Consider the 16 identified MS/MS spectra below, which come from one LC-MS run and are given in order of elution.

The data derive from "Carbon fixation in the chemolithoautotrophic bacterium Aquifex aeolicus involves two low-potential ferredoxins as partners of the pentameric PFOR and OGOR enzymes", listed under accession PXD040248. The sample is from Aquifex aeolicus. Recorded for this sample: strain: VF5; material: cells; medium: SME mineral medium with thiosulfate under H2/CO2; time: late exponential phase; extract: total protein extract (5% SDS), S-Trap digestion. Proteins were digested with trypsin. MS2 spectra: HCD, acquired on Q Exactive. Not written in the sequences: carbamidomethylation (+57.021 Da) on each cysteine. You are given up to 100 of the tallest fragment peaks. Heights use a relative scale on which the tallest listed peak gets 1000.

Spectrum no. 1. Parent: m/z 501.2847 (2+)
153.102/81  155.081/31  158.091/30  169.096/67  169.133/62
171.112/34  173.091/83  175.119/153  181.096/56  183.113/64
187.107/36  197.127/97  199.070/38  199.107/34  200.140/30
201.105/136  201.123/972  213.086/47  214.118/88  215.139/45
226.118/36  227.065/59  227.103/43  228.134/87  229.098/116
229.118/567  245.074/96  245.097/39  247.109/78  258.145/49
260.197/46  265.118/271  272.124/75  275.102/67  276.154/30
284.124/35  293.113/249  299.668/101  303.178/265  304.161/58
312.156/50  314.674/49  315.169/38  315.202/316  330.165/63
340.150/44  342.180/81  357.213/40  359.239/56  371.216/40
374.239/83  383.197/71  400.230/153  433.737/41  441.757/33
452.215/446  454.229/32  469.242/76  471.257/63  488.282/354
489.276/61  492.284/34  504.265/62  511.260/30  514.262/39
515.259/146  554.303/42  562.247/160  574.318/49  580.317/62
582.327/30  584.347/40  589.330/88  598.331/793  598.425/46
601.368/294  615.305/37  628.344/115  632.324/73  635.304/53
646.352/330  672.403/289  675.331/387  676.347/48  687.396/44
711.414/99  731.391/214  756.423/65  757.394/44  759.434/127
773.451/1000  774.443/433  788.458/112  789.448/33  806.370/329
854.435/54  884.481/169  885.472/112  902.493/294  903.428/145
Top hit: VETALNNLK
Confidence in the match: 99%
Not ruled out: none
Annotation:
773.451,y7
201.123,a2
229.118,b2
488.282,y4
601.368,y5
902.493,y8
672.403,y6
884.481,y8-H2O
885.472,y8-NH3
374.239,y3
342.180,int LNN
756.423,y7-NH3
471.257,y4-NH3
330.165,b3
312.156,b3-H2O
260.197,y2
357.213,y3-NH3
492.284,precursor-H2O++
Another precursor seems to contribute: VPMIEEER, charge 2, m/z 501.75; its peaks: y1 175.119, b2 197.127, y2 304.161, y4 562.247, y5 675.331, y6 806.370, y7 903.428

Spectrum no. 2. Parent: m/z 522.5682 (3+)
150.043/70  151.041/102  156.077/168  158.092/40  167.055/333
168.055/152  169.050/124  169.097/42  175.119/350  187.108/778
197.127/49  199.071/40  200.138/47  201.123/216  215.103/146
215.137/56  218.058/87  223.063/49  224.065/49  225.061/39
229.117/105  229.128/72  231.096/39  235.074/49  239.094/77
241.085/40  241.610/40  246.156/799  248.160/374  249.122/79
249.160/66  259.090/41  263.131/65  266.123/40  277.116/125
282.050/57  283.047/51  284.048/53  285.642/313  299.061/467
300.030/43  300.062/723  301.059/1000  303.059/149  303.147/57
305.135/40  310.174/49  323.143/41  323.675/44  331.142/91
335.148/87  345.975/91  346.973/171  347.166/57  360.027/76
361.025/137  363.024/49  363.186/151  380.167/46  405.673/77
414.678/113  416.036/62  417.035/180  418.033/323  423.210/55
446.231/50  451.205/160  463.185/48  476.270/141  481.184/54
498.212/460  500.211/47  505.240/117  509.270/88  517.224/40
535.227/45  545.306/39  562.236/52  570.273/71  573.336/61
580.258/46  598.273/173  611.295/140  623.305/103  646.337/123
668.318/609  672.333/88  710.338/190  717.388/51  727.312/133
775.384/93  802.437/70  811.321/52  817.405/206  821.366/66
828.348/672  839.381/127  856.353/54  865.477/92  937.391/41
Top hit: GQHGAFEESM(+15.99)IDTK
Confidence in the match: 90%
Not ruled out: none
Annotation:
248.160,y2
710.338,y6
598.273,b6
451.205,b5
363.186,y3
476.270,y4
727.312,b7
839.381,y7
646.337,y6-CH4SO
623.305,y5
775.384,y7-CH4SO
570.273,a6
821.366,y7-H2O
303.147,y5-H2O++
423.210,a5
856.353,b8
580.258,b6-H2O
380.167,b4
323.143,b3
305.135,b3-H2O
158.092,a2

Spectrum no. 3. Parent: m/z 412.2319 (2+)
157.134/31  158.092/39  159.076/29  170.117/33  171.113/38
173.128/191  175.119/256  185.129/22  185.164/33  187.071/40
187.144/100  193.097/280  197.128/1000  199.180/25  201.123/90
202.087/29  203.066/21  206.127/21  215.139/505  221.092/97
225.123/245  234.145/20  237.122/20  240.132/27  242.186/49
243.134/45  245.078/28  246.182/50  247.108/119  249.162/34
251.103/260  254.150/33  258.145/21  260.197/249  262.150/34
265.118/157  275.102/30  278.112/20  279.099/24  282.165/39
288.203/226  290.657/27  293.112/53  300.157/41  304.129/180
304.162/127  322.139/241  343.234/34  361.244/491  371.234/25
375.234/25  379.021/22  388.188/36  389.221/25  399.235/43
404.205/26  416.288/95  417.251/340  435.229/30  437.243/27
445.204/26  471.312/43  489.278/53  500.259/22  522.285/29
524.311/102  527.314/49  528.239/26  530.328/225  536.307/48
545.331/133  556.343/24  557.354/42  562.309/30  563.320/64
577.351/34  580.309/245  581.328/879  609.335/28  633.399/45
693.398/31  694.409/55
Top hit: ELGYTLK
Confidence in the match: 98%
Not ruled out: none
Annotation:
581.328,y5
215.139,a2
361.244,y3
260.197,y2
225.123,b2-H2O
322.139,int GYT
304.129,int GYT-H2O
524.311,y4
563.320,y5-H2O
694.409,y6
242.186,y2-H2O
243.134,b2
300.157,b3
282.165,y5-H2O++
343.234,y3-H2O
445.204,b4-H2O

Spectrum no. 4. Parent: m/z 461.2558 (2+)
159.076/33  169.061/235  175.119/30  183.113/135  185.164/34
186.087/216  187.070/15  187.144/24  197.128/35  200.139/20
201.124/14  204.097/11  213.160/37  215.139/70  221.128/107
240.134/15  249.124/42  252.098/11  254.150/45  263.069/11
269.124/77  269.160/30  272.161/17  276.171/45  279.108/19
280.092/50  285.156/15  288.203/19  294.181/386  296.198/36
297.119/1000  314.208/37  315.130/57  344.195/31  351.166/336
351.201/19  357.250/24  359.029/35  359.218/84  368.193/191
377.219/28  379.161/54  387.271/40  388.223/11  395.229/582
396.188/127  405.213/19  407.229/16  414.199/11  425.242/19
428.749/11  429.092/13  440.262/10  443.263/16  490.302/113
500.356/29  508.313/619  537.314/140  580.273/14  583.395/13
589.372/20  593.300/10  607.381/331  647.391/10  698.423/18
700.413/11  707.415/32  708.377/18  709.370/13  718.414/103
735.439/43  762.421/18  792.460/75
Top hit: EGQVLTFK
Confidence in the match: 99%
Not ruled out: none
Annotation:
297.119,b3-H2O
508.313,y4
395.229,y3
294.181,y2
607.381,y5
169.061,b2-H2O
186.087,int GQ
396.188,b4-H2O
490.302,y4-H2O
221.128,int TF-CO
718.414,y6-NH3
359.218,y6-H2O++
792.460,y7
215.139,int LT
315.130,b3
276.171,y2-H2O
735.439,y6
249.124,int TF
213.160,int VL
314.208,int VLT
296.198,int VLT-H2O
197.128,int LT-H2O
185.164,int VL-CO
159.076,a2
377.219,y3-H2O
187.144,int LT-CO
589.372,y5-H2O
285.156,int GQV
187.070,b2
414.199,b4
388.223,y7-NH3++
Another precursor seems to contribute: GTDM(+15.99)IVIR, charge 2, m/z 460.75; its peaks: y1 175.119, y2 288.203, y3 387.271, y4 500.356, y5 647.391, y6 762.421

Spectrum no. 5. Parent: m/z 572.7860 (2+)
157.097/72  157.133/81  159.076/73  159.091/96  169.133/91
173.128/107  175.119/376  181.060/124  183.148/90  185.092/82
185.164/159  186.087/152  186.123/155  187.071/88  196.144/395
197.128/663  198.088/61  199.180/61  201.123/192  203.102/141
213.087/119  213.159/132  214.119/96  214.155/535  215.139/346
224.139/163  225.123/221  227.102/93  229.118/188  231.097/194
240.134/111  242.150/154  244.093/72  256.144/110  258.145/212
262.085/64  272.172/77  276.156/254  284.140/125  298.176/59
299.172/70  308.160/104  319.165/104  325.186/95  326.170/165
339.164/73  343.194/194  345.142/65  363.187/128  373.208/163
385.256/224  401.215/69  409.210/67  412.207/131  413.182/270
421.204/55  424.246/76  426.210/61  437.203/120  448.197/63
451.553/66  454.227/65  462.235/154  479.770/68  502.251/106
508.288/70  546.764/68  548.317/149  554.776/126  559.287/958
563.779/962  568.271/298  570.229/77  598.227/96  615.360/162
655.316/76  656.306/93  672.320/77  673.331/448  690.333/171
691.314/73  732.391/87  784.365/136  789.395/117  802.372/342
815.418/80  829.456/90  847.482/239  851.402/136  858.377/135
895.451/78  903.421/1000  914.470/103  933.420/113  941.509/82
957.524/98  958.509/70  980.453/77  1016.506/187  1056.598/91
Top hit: QLTENPWEK
Confidence in the match: 99%
Not ruled out: none
Annotation:
903.421,y7
563.779,precursor-H2O++
559.287,y4
197.128,int LT-H2O
214.155,a2
673.331,y5
215.139,int LT
802.372,y6
568.271,b5-H2O
413.182,int PWE
276.156,y2
225.123,b2-NH3
258.145,y2-H2O
231.097,int TE
343.194,b3
1016.506,y8
326.170,b3-NH3
224.139,b2-H2O
242.150,b2
462.235,y3
203.102,int TE-CO
851.402,b7-H2O
784.365,y6-H2O
284.140,int PW
213.087,int TE-H2O
256.144,int PW-CO
159.091,imm W
325.186,b3-H2O
656.306,y5-NH3
980.453,b8-H2O
655.316,y5-H2O
244.093,int EN
454.227,b4-H2O
345.142,int TEN

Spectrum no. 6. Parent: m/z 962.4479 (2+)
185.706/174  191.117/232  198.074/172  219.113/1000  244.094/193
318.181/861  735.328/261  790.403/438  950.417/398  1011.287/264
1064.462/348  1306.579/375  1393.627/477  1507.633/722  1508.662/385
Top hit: AFVVNSGNANCGTGEEGIK
Confidence in the match: 90%
Not ruled out: none
Annotation:
219.113,b2
318.181,b3
1507.633,y15
1393.627,y14
790.403,y8
950.417,y9
1306.579,y13
1064.462,y10
191.117,a2

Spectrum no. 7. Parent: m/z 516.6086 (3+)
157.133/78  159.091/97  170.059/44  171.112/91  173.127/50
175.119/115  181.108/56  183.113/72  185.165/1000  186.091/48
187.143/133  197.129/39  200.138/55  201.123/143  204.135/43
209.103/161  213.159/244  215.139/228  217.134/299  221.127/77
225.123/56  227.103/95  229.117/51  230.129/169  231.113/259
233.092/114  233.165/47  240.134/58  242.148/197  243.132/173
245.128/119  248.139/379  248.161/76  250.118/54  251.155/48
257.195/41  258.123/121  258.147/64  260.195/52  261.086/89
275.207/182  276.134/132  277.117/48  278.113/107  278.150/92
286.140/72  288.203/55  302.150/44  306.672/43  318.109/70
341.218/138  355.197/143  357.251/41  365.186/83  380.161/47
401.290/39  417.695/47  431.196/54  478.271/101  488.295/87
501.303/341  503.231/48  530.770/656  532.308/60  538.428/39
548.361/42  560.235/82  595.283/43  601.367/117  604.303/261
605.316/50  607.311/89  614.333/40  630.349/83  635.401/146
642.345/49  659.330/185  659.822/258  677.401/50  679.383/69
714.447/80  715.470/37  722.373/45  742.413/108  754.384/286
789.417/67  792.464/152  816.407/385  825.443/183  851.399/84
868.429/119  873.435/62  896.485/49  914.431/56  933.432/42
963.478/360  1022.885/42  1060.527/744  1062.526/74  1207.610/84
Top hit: VIQFPFGEEPEKK
Confidence in the match: 99%
Not ruled out: none
Annotation:
185.165,a2
1060.527,y9
530.770,y9++
816.407,y7
248.139,int QF-CO
963.478,y8
501.303,y4
217.134,int FP-CO
604.303,y10++
659.822,y11-NH3++
213.159,b2
242.148,y4-H2O++
659.330,y11-H2O++
275.207,y2
355.197,int PEK
341.218,b3
276.134,int QF
245.128,int FP
227.103,int EP
1207.610,y10
630.349,y5
560.235,int PFGEE
258.147,int EK
240.134,int EK-H2O
251.155,y4++
302.150,int PFG
306.672,y5-H2O++
257.195,y2-H2O

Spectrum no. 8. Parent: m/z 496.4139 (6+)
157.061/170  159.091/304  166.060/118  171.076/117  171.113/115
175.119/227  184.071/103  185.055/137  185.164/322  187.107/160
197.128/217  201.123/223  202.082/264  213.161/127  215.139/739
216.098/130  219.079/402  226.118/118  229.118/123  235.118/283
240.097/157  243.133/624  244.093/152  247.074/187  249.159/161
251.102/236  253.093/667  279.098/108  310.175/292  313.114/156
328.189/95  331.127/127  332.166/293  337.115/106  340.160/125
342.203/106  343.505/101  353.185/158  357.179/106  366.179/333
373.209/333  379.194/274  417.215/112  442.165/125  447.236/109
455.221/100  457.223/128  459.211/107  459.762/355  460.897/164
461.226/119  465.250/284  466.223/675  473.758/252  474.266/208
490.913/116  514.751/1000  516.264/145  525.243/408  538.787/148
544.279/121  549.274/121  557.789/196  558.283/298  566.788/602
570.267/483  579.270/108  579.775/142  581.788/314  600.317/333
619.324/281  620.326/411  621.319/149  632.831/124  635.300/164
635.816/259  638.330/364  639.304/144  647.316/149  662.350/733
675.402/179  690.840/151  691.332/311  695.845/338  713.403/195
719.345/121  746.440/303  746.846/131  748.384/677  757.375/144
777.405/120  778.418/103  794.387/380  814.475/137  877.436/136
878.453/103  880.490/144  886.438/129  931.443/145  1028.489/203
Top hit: DHLKPQNLEGISNEQIEPHFEAHYK
Confidence in the match: 99%
Not ruled out: none
Annotation:
514.751,y8++
466.223,y7++
253.093,b2
566.788,b10++
570.267,y9-H2O++
794.387,y6
366.179,b3
691.332,y11-NH3++
558.283,b10-NH3++
310.175,y2
465.250,b8-NH3++
635.816,y10++
473.758,b8++
1028.489,y8
557.789,b10-H2O++
313.114,int SNE-H2O
690.840,y11-H2O++
647.316,y5
931.443,y7
579.775,y9++ iso1
457.223,y7-H2O++
331.127,int SNE
340.160,int PQN
417.215,b7++
447.236,y3
579.270,y9++
357.179,int NLE
343.505,y8+++

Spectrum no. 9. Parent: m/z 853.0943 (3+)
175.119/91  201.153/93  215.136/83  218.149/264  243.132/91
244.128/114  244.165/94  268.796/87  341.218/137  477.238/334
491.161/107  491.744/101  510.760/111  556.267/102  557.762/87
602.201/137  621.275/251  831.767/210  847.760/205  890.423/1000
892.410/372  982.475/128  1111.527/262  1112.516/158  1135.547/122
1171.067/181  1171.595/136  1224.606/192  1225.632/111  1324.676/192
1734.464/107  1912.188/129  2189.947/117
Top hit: ERPEIVEEELVVDKPM(+15.99)SVEDAK
Confidence in the match: 90%
Not ruled out: none
Annotation:
892.410,y8
218.149,y2
1111.527,b9
831.767,precursor-CH4SO+++
1224.606,b10
982.475,b8
1135.547,y10
510.760,y9++
556.267,b9++
491.744,b8++

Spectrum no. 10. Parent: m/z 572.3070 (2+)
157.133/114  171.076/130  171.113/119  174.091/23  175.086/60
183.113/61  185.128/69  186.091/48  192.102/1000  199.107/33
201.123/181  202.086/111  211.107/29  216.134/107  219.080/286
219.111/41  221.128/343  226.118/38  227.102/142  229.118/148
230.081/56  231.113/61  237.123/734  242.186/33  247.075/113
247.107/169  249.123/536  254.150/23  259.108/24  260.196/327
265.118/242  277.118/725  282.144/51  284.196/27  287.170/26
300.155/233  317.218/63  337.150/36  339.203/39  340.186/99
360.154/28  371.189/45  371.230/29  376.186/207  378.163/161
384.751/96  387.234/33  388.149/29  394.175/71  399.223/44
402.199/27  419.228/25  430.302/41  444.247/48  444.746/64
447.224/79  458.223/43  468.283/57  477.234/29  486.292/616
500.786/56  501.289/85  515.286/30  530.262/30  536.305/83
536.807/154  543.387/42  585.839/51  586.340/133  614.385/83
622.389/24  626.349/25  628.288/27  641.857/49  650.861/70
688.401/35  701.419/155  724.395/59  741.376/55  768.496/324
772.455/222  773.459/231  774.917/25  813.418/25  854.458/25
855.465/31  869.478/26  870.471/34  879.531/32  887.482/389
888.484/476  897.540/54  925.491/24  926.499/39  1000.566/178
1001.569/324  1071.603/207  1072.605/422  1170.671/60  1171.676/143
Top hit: DMEPQLIGLK
Confidence in the match: 90%
Not ruled out: none
Annotation:
260.196,y2
768.496,y7
219.080,a2
247.075,b2
384.751,y7++
317.218,y3
897.540,y8
543.387,y5
430.302,y4
242.186,y2-H2O
879.531,y8-H2O
Another precursor seems to contribute: YTFEVALDASKPEIK, charge 3, m/z 570.97; its peaks: b2 265.118, y4 486.292, y5 614.385, y6 701.419, y7 772.455, y8 887.482, y9 1000.566, y10 1071.603, y11 1170.671

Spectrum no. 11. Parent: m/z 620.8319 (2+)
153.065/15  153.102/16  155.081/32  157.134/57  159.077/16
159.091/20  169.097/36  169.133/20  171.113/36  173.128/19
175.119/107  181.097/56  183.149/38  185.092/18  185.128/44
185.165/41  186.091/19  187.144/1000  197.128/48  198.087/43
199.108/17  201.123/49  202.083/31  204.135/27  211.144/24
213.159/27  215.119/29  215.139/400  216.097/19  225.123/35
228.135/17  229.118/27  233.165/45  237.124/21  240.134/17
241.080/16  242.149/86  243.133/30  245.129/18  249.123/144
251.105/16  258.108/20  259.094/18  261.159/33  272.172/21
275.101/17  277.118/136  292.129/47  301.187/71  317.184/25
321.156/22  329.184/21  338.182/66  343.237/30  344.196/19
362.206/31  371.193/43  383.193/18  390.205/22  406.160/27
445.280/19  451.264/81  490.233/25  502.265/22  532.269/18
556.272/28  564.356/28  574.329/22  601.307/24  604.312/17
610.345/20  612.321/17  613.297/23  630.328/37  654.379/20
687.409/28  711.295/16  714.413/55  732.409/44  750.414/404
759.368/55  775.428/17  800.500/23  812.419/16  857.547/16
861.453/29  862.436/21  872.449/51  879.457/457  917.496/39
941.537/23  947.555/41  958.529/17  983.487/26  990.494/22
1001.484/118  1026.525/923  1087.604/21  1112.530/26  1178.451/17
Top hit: TLFEEGLIYR
Confidence in the match: 99%
Not ruled out: none
Annotation:
187.144,a2
1026.525,y8
879.457,y7
750.414,y6
215.139,b2
249.123,int FE-CO
277.118,int FE
175.119,y1
451.264,y3
338.182,y2
197.128,b2-H2O
233.165,int LF-CO
732.409,y6-H2O
171.113,int GL
261.159,int LF
362.206,b3
861.453,y7-H2O
406.160,int FEE
321.156,y2-NH3
390.205,int LFE
862.436,y7-NH3
344.196,b3-H2O
259.094,int EE
612.321,precursor-NH3++
241.080,int EE-H2O

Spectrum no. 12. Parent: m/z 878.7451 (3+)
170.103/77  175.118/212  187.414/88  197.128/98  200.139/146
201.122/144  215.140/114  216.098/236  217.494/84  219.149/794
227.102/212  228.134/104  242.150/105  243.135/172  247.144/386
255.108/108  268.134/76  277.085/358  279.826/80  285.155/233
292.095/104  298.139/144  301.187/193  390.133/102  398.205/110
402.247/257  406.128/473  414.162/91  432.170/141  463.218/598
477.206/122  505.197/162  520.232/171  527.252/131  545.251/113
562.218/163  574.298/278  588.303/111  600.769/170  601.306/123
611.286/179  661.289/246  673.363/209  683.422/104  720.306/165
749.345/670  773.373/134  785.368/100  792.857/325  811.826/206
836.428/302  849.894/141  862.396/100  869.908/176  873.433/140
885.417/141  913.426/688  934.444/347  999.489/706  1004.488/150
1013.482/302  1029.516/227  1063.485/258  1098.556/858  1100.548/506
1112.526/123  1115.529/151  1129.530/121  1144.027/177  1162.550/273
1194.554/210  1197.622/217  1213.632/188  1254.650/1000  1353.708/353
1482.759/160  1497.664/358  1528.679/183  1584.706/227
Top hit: FVTGGM(+15.99)SLGALSPEAHETIAEACNR
Confidence in the match: 99%
Not ruled out: none
Annotation:
219.149,a2
913.426,y17++
749.345,y13++
247.144,b2
1497.664,y13
934.444,y8
792.857,y14++
1013.482,y19++
1162.550,y23-CH4SO++
1063.485,y9
216.098,int TGG
1584.706,y14
175.118,y1
1194.554,y23++
1144.027,y22++
520.232,y4
600.769,y10++
720.306,y6
1115.529,y21++
1004.488,y19-H2O++
298.139,int PEA
432.170,y3-NH3
242.150,int LGA
292.095,int GM(+15.99)S

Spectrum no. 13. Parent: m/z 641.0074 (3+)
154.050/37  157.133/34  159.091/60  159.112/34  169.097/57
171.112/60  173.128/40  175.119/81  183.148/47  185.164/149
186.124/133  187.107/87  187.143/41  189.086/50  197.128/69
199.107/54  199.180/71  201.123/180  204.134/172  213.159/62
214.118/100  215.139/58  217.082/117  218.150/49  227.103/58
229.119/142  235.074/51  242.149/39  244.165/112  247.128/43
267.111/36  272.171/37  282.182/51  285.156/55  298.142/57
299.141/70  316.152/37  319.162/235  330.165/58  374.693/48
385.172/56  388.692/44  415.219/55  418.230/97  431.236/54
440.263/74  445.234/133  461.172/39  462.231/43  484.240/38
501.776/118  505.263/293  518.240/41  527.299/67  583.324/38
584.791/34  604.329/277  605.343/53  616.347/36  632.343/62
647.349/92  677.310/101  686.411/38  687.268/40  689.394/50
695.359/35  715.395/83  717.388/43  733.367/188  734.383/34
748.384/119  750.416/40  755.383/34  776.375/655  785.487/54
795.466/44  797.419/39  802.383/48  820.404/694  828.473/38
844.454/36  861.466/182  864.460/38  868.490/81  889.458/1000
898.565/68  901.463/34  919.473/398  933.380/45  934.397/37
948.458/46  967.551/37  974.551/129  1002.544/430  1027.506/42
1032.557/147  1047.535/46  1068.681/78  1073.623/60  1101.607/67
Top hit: MERPYVIIVSEVSVDGK
Confidence in the match: 99%
Not ruled out: none
Annotation:
889.458,b7
820.404,y8
776.375,b6
1002.544,b8
919.473,y9
505.263,y5
604.329,y6
319.162,y3
733.367,y7
861.466,a7
201.123,int EV-CO
204.134,y2
185.164,int VI-CO
1032.557,y10
229.119,int EV
186.124,y2-H2O
445.234,b7++
974.551,a8
748.384,a6
501.776,b8++
217.082,int SE
677.310,b5
418.230,y4
187.107,y2-NH3
1101.607,b9
213.159,int VI
1073.623,a9
298.142,int VSE-H2O
415.219,int VSEV
189.086,int SE-CO
388.692,b6++
316.152,int VSE
901.463,y9-H2O

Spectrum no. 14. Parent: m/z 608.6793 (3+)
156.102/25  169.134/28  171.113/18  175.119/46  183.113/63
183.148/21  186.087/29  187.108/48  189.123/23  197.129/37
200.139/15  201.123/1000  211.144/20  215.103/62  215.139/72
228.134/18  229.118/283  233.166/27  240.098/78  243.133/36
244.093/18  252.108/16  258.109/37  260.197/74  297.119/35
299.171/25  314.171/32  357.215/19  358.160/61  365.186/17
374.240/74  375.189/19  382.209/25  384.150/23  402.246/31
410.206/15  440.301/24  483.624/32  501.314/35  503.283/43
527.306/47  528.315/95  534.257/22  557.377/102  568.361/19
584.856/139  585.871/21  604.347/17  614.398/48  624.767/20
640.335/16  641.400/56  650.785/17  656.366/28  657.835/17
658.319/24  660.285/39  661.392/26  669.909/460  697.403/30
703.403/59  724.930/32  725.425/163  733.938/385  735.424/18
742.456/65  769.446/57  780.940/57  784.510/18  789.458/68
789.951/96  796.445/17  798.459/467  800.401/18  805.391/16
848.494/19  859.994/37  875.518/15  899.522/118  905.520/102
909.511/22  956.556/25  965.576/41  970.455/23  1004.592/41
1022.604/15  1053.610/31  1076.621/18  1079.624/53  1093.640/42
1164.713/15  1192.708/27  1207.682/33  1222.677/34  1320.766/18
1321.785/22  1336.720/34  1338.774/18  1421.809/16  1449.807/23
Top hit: DLEQGLLRPVSIENLK
Confidence in the match: 99%
Not ruled out: none
Annotation:
201.123,a2
798.459,y14++
669.909,y12++
733.938,y13++
229.118,b2
725.425,y13-NH3++
584.856,y10++
899.522,y8
789.951,y14-NH3++
528.315,y9++
240.098,int EQ-H2O
374.240,y3
260.197,y2
215.139,int LE-CO
789.458,y14-H2O++
358.160,b3
703.403,y6
641.400,y11++
187.108,int VS
503.283,y4
258.109,int EQ
197.129,int PV
243.133,int LE
724.930,y13-H2O++
186.087,int QG
169.134,int PV-CO
661.392,y12-NH3++
299.171,int QGL
440.301,int GLLR
1321.785,y12-NH3
357.215,y3-NH3
171.113,int GL
244.093,int EN
228.134,int NL
640.335,int PVSIEN
200.139,int NL-CO
Another precursor seems to contribute: KVLDEALPGDNIGVLLR, charge 3, m/z 608.02; its peaks: y1 175.119, y5 557.377, b6 656.366, b7 769.446, y9 956.556, y10 1053.610

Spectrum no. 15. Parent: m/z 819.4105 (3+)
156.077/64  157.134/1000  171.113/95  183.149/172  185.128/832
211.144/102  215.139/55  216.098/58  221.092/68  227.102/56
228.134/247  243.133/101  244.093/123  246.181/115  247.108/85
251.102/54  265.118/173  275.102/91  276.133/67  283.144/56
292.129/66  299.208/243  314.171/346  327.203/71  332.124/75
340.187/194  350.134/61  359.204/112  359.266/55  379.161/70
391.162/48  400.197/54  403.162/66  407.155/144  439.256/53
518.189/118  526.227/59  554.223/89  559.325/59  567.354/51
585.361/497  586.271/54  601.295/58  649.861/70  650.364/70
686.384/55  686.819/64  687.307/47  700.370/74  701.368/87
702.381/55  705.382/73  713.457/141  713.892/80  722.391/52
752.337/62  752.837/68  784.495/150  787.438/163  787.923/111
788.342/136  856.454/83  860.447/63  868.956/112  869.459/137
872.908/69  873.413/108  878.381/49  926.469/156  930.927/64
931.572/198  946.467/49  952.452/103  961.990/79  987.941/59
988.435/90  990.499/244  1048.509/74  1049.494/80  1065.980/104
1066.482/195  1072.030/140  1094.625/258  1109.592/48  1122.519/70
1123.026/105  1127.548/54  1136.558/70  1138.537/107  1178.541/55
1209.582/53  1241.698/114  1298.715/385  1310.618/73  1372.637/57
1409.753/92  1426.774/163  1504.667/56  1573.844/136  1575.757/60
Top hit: ALEYGADYFQGFYFAKPEIVK
Confidence in the match: 99%
Not ruled out: none
Annotation:
157.134,a2
185.128,b2
585.361,y5
1298.715,y11
314.171,b3
1094.625,y9
990.499,y17++
340.187,int PEI
1426.774,y12
926.469,y15++
784.495,y7
407.155,int YGAD
713.457,y6
1072.030,y18++
869.459,y14++ iso1
1573.844,y13
244.093,int GAD
246.181,y2
1241.698,y10
868.956,y14++
243.133,int LE
1409.753,y12-NH3
554.223,int DYFQ
713.892,y12++
961.990,y16++
332.124,int EYG-H2O
705.382,y12-NH3++
1136.558,y19++
649.861,y11++
650.364,y11++ iso1
221.092,int YG
276.133,int FQ
292.129,int YGA
860.447,y14-NH3++
350.134,int EYG
227.102,int PE
215.139,int LE-CO
359.266,y3
1127.548,y19-H2O++
439.256,int PEIV
567.354,y5-H2O

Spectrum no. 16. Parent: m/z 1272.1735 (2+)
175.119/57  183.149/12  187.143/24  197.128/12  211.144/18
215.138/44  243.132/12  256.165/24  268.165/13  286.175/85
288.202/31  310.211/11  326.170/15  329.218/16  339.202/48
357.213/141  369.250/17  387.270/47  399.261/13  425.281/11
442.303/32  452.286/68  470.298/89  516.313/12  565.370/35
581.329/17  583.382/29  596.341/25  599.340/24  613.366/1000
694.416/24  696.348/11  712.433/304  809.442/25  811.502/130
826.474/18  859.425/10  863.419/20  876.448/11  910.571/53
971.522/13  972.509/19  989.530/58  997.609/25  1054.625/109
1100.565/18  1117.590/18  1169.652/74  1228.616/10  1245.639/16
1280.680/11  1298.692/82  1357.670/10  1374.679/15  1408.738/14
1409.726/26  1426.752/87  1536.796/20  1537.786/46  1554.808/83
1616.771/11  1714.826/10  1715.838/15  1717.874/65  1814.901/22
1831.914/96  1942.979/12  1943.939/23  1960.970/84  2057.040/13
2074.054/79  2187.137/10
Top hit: TLAAILENYQQEDGSVVVPEVLR
Confidence in the match: 99%
Not ruled out: none
Annotation:
613.366,y5
357.213,b4
811.502,y7
1054.625,y10
1831.914,b17
470.298,b5
1426.752,y13
286.175,b3
1960.970,y17
1554.808,y14
1298.692,y12
2074.054,y18
1169.652,y11
452.286,b5-H2O
1717.874,y15
989.530,b9
175.119,y1
910.571,y8
339.202,b4-H2O
387.270,y3
1537.786,y14-NH3
215.138,b2
565.370,b6-H2O
442.303,a5
288.202,y2
583.382,b6
1409.726,y13-NH3
997.609,y9
809.442,b8-NH3
596.341,y5-NH3
694.416,b7-H2O
256.165,int LAA
187.143,a2
1943.939,y17-NH3
1536.796,y14-H2O
972.509,b9-NH3
1100.565,b10-NH3
1117.590,b10
369.250,int LAAI
329.218,a4
1245.639,b11
326.170,int VPE
1374.679,b12
1715.838,b16-H2O iso1
1408.738,y13-H2O
268.165,b3-H2O
971.522,b9-H2O
243.132,int LE
516.313,y4
197.128,b2-H2O
1280.680,y12-H2O
2187.137,y19
1714.826,b16-H2O
1228.616,b11-NH3
1357.670,b12-NH3